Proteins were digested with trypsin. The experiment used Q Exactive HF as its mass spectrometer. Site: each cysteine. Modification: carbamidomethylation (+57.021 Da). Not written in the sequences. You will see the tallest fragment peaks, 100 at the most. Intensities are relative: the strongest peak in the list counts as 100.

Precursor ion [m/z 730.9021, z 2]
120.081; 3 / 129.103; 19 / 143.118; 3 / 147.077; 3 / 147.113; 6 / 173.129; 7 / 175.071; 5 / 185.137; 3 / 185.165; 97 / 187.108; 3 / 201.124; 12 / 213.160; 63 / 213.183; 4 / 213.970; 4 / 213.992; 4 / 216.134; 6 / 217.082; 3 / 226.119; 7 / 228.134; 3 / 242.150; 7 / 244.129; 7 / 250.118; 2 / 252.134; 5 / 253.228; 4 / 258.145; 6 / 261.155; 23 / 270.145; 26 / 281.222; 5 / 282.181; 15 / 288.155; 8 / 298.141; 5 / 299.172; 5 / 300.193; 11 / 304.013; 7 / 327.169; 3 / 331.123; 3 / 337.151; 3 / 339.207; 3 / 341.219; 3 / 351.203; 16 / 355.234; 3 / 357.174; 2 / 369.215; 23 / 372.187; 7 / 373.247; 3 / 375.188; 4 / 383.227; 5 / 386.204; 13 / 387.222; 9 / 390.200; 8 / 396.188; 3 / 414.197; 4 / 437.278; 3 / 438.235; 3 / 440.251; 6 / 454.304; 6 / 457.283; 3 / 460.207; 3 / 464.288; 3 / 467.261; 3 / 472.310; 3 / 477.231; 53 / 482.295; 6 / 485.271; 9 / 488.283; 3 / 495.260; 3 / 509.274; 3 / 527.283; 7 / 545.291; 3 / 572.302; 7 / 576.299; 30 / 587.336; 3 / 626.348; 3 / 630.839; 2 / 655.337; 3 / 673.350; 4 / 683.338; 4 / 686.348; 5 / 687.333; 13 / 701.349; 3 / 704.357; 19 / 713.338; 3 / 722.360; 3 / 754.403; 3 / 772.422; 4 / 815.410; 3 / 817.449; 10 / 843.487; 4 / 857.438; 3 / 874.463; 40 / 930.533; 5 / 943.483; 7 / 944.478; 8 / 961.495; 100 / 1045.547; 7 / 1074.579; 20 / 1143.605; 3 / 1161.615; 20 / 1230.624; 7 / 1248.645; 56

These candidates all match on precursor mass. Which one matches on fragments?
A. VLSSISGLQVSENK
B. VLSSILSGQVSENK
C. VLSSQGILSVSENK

Pick A, VLSSISGLQVSENK. Matching the b and y ions to the spectrum gives 16 for A, 13 for B and 12 for C.

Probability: 0.99
Assigned peaks: 129.103 = y1-H2O+, 147.077 = internal SS-CO, 147.113 = y1+, 173.129 = internal LS-CO, 175.071 = internal SS, 185.165 = a2+, 187.108 = internal VS, 201.124 = internal LS, 213.160 = b2+, 217.082 = internal SE, 228.134 = internal QV, 242.150 = internal LQ, 244.129 = y2-NH3+, 258.145 = internal ISG, 261.155 = y2+, 270.145 = internal LSS-H2O, 282.181 = b3-H2O+, 288.155 = internal LSS, 299.172 = internal GLQ, 300.193 = b3+, 331.123 = internal SEN, 341.219 = internal LQV, 369.215 = b4-H2O+, 372.187 = y3-H2O+, 375.188 = internal SSIS, 386.204 = internal SGLQ, 387.222 = b4+, 390.200 = y3+, 460.207 = y4-NH3+, 477.231 = y4+, 482.295 = b5-H2O+, 572.302 = y11-H2O++, 576.299 = y5+, 587.336 = b6+, 626.348 = b7-H2O+, 686.348 = y6-H2O+, 687.333 = y6-NH3+, 704.357 = y6+, 817.449 = y7+, 857.438 = y8-NH3+, 874.463 = y8+, 943.483 = y9-H2O+, 944.478 = y9-NH3+, 961.495 = y9+, 1074.579 = y10+, 1143.605 = y11-H2O+, 1161.615 = y11+, 1230.624 = y12-H2O+, 1248.645 = y12+